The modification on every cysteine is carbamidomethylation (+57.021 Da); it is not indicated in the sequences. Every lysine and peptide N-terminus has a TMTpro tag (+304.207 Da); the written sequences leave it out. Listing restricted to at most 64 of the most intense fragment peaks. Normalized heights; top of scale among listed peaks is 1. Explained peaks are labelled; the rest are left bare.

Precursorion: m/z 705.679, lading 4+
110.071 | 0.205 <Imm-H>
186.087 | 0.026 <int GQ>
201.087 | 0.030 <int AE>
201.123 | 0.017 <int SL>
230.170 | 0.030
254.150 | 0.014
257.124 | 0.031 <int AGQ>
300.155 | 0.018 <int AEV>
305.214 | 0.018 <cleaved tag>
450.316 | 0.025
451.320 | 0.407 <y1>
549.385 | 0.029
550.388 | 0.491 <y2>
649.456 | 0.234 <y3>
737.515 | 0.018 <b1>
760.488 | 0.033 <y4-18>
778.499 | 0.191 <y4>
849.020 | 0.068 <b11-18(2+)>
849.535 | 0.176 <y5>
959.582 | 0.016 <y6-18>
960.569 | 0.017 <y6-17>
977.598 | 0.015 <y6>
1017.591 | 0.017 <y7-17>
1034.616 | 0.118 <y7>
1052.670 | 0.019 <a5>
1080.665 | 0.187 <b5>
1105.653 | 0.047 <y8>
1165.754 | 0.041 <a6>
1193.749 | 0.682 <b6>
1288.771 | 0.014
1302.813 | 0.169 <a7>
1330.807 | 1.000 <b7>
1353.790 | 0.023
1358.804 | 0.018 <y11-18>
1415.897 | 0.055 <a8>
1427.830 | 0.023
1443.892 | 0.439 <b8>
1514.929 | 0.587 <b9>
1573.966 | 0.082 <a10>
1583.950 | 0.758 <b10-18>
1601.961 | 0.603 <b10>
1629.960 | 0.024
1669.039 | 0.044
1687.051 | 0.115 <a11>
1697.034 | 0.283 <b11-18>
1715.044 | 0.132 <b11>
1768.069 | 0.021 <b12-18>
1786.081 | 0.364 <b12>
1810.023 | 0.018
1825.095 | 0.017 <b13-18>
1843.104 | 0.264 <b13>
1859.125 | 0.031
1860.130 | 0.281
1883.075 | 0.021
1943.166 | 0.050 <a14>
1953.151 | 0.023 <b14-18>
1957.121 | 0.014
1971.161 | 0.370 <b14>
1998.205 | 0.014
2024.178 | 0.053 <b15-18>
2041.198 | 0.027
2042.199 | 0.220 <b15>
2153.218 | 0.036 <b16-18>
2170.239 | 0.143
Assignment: KGNTALHIASLAGQAEVVK (high, 99%)
Elemental formula: C107[13C]21H218N28[15N]6O35; Theoretical neutral mass: 2818.6850 Da; Share of listed intensity explained: 92%; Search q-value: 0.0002; Neutral mass: 2818.687 Da; Order taken from the database: G2-A5

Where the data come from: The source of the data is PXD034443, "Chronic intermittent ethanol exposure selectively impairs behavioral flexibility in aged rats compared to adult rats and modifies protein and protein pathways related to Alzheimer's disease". The sample originates from Rattus norvegicus. Sample details: material: hippocampus; time: young adult (8 weeks old at start); tmt mix: ethanol gavage and water gavage rats; fraction: 16. Digestion of the proteins employed trypsin. Instrument used: Q Exactive HF.